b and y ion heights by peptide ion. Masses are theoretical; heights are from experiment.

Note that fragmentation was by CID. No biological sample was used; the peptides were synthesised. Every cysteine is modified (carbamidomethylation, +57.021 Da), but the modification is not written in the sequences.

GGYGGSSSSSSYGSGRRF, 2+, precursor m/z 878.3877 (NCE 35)
322.1874	4	y2+
595.7811	9	y11++
639.2971	9	y12++
679.3634	4	y6+
682.8131	9	y13++
711.3239	9	y14++
740.2845	17	b9+
795.8482	100	b17++
821.3662	13	y16++
842.4268	9	y7+
849.8770	9	y17++
1434.5880	9	b16+

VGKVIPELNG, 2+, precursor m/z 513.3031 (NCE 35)
190.0822	3	y2+
285.1921	4	b3+
303.1663	7	y3+
362.2236	1	b7++
384.2605	6	b4+
418.7657	4	b8++
432.2089	3	y4+
435.2582	3	y8++
463.7689	4	y9++
475.7871	38	b9++
497.3446	100	b5+
529.2617	79	y5+
594.3973	3	b6+
642.3457	4	y6+
723.4399	7	b7+
741.4141	4	y7+
836.5240	12	b8+

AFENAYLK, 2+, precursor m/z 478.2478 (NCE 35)
147.1128	5	y1+
219.1128	31	b2+
260.1969	5	y2+
348.1554	5	b3+
369.1951	2	y6++
423.2602	7	y3+
442.7292	11	y7++
462.1983	7	b4+
494.2973	5	y4+
533.2354	4	b5+
608.3402	20	y5+
696.2988	3	b6+
737.3828	100	y6+
809.3828	10	b7+
884.4512	1	y7+

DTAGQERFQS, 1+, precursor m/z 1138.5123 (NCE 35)
537.2780	6	y4+
758.3428	5	b7+
851.4006	3	y7+
905.4112	2	b8+
922.4377	3	y8+
1023.4854	100	y9+
1033.4697	10	b9+

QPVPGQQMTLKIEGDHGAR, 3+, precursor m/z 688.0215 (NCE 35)
306.6461	8	y6++
427.7094	15	y8++
440.2365	92	y4+
491.7569	15	y9++
548.2989	8	y10++
598.8228	15	y11++
612.2849	38	y6+
661.3685	15	b12++
664.3430	15	y12++
728.3723	38	y13++
741.3275	46	y7+
792.4016	15	y14++
811.9140	15	b15++
820.9123	31	y15++
854.4115	38	y8+
869.4387	100	y16++
918.9729	85	y17++

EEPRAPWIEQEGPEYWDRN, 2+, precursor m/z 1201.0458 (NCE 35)
512.2463	1	b4+
753.3315	5	y5+
979.4996	3	b8+
1036.4482	14	y8+
1072.0032	100	y17++
1108.5422	7	b9+
1135.0190	11	b18++
1136.5245	6	y18++
1165.4908	1	y9+
1236.6007	1	b10+
1293.5494	4	y10+
1365.6433	8	b11+
1422.5920	2	y11+
1648.7601	3	b14+
1818.8082	2	y14+
1889.8453	1	y15+

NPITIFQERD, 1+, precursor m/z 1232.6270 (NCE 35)
426.2347	3	b4+
539.3188	2	b5+
686.3872	3	b6+
694.3155	4	y5+
807.3995	2	y6+
814.4457	2	b7+
908.4472	4	y7+
943.4883	4	b8+
1021.5313	3	y8+
1099.5895	5	b9+
1118.5841	100	y9+

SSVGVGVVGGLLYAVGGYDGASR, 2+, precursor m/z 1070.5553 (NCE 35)
390.2096	9	y4+
430.2296	4	b5+
487.2511	2	b6+
505.2365	9	y5+
558.2595	3	y11++
586.3195	3	b7+
614.8015	2	y12++
668.2998	8	y6+
685.3879	7	b8+
725.3213	31	y7+
742.4094	3	b9+
777.8992	1	y16++
782.3428	100	y8+
799.4308	2	b10+
827.4334	3	y17++
855.9441	4	y18++
881.4112	46	y9+
905.4783	7	y19++
912.5149	11	b11+
933.9891	17	y20++
952.4483	45	y10+
1025.5990	18	b12+
1027.0393	10	y22++
1115.5116	54	y11+
1188.6624	15	b13+
1228.5957	39	y12+
1259.6995	15	b14+
1341.6797	15	y13+
1358.7678	27	b15+
1398.7012	26	y14+
1415.7893	14	b16+
1455.7227	70	y15+
1472.8108	4	b17+
1554.7911	42	y16+
1635.8740	7	b18+
1653.8595	4	y17+
1710.8810	20	y18+
1750.9010	5	b19+
1809.9493	2	y19+
1878.9596	4	b21+
1965.9916	2	b22+

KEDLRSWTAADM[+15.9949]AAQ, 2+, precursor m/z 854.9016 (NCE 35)
373.1718	11	b3+
436.1860	6	y4+
612.2773	4	y11++
622.2501	1	y6+
637.3122	11	b11++
642.3569	9	b5+
693.2872	4	y7+
710.8299	14	b12++
726.3328	10	y13++
729.3890	3	b6+
746.3484	39	b13++
781.8670	100	b14++
790.8541	7	y14++
794.3349	4	y8+
915.4683	16	b7+
1016.5160	9	b8+
1067.4463	1	y10+
1087.5531	14	b9+
1158.5902	20	b10+
1223.5474	3	y11+
1273.6172	41	b11+
1336.6315	19	y12+
1451.6583	3	y13+
1562.7268	1	b14+
1580.7009	4	y14+

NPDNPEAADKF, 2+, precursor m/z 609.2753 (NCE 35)
212.1030	8	b2+
276.1448	2	y5++
294.1812	13	y2+
327.1299	10	b3+
340.6661	1	y6++
389.1925	9	y7++
409.2082	18	y3+
441.1729	22	b4+
446.2140	4	y8++
480.2453	20	y4+
503.7274	13	y9++
526.7358	11	b10++
538.2256	15	b5+
551.2824	29	y5+
552.2538	100	y10++
667.2682	13	b6+
680.3250	6	y6+
738.3053	14	b7+
777.3777	74	y7+
809.3424	16	b8+
891.4207	48	y8+
924.3694	27	b9+
1006.4476	17	y9+
1052.4644	5	b10+
1103.5004	2	y10+

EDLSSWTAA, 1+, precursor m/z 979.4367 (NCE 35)
448.2191	7	y4+
532.2249	2	b5+
535.2511	4	y5+
622.2831	6	y6+
718.3043	41	b6+
735.3672	5	y7+
819.3519	45	b7+
890.3890	100	b8+

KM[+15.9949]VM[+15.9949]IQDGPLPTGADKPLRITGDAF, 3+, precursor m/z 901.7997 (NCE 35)
559.3218	30	y10++
680.8646	5	y13++
736.3678	5	b14++
779.4046	45	y7+
878.4110	45	b7+
884.9832	10	y17++
892.4887	5	y8+
913.4940	100	y18++
935.4325	5	b8+
971.0074	15	y19++
989.5414	50	y9+
1035.0367	10	y20++
1091.5787	15	y21++
1097.5897	5	b20++
1117.6365	15	y10+
1145.5693	25	b10+
1148.1136	10	b21++
1165.0964	10	y22++
1214.6306	20	y23++
1232.6633	5	y11+
1234.1378	5	b23++
1288.1483	20	y24++
1558.8224	10	y15+

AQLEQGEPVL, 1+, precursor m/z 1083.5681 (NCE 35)
442.2296	3	b4+
514.2871	3	y5+
570.2882	6	b5+
627.3097	6	b6+
642.3457	8	y6+
756.3522	100	b7+
771.3883	7	y7+
853.4050	2	b8+
884.4724	8	y8+
952.4734	73	b9+